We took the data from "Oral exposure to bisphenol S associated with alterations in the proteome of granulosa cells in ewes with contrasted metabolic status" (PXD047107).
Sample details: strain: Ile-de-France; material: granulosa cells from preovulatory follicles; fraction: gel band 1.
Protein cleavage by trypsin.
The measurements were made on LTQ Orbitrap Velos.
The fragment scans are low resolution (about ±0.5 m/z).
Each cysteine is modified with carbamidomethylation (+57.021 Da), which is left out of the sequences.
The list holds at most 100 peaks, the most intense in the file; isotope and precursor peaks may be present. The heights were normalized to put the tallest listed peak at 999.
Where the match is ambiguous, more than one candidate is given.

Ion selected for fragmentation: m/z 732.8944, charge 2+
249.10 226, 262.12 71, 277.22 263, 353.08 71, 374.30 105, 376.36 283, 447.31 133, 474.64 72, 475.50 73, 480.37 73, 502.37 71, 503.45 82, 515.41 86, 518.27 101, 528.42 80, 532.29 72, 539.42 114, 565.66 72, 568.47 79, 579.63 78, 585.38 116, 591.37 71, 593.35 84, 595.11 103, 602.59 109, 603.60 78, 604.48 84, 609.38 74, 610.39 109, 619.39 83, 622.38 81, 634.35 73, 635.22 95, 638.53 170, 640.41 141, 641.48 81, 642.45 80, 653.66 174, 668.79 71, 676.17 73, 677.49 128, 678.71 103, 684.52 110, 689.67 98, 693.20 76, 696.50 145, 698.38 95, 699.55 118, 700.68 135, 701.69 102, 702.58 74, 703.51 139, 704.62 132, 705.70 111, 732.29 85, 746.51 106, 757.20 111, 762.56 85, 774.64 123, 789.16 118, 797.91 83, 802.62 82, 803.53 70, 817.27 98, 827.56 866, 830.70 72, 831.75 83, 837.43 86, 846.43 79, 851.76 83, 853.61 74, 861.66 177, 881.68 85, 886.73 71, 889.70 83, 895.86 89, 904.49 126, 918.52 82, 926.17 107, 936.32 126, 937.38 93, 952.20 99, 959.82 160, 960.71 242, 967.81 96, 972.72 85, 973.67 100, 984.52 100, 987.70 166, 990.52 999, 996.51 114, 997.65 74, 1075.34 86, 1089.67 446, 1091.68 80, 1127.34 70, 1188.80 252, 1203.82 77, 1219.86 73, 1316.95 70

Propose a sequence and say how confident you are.
YLVVYNPLEQAR
Confidence: 0.99

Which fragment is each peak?
374.30 y3 +QAR; 503.45 y4 +E; 827.56 y7 +NPL; 990.52 y8 +Y; 1089.67 y9 +V; 1188.80 y10 +V; 595.11 y10^2+; 277.22 b2 +YL; 376.36 b3 +V; 475.50 b4 +V; 638.53 b5 +Y; 1091.68 b9; 1219.86 b10 +Q; 696.50 y6-NH3; 447.31 a4; 610.39 a5